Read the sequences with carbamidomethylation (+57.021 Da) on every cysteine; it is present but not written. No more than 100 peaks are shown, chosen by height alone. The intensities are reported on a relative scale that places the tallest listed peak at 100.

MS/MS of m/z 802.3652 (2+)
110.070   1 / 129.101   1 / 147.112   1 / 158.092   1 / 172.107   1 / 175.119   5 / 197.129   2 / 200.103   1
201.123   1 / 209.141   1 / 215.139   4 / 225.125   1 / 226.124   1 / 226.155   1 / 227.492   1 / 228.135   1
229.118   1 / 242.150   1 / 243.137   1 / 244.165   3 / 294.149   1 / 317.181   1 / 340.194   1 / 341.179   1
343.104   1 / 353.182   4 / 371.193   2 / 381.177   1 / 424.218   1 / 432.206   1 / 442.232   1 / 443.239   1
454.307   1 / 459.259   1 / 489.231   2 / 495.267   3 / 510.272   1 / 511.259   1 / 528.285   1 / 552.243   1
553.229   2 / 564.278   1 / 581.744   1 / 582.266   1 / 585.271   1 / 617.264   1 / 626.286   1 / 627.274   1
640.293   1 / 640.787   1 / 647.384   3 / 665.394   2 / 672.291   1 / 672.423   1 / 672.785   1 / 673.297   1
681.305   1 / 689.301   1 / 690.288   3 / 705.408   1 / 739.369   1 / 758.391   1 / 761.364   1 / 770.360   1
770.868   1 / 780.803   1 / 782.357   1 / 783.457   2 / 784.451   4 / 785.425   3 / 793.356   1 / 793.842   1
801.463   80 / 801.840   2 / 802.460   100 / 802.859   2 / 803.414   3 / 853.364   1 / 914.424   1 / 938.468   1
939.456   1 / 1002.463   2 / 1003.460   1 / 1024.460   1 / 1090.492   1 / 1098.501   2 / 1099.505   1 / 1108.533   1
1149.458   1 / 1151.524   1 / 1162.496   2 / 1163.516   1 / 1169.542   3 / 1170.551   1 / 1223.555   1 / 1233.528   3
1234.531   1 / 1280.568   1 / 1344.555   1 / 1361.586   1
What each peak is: 110.070 H immonium, 129.101 y1-H2O, 147.112 y1, 215.139 a2, 225.125 b2-H2O, 243.137 b2, 294.149 y2, 317.181 y3-CH4SO, 353.182 b3-H2O, 371.193 b3, 381.177 y3, 424.218 b4-H2O, 432.206 y4-CH4SO, 442.232 b4, 489.231 y5-CH4SO, 553.229 y5, 581.744 y10^2+, 585.271 y11-CH4SO^2+, 617.264 y11^2+, 626.286 y6-CH4SO, 672.291 y12-H2O^2+, 672.785 y12-NH3^2+, 673.297 b6, 681.305 y12^2+, 690.288 y6, 739.369 y7-CH4SO, 770.360 prec-CH4SO^2+, 770.868 prec-CH4SO^2+ iso1, 793.356 prec-H2O^2+, 793.842 prec-NH3^2+, 914.424 b8, 938.468 y9-CH4SO, 1002.463 y9, 1003.460 y9 iso1, 1090.492 b10-H2O, 1098.501 y10-CH4SO, 1099.505 y10-CH4SO iso1, 1108.533 b10, 1162.496 y10, 1169.542 y11-CH4SO, 1170.551 y11-CH4SO iso1, 1223.555 b11, 1233.528 y11, 1234.531 y11 iso1, 1344.555 y12-NH3, 1361.586 y12
Candidate: ELQACAQLHGN(+0.98)SM(+15.99)K
Estimated confidence: 95%
Calculated mass: 1602.7130 Da
Cleavages seen: 11 of 13
Source protein: Keratin, type II cytoskeletal 78 (KRT78, A6QNX5)
Protein positions: 304-317
Organism: Bos taurus

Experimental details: The material is from Bos taurus. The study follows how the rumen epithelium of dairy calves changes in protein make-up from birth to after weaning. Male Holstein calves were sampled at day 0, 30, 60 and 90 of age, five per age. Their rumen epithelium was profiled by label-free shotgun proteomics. The sample: strain: Holstein; material: rumen epithelium. Digest: trypsin. Fragmentation was carried out by HCD, with Q Exactive HF as the instrument.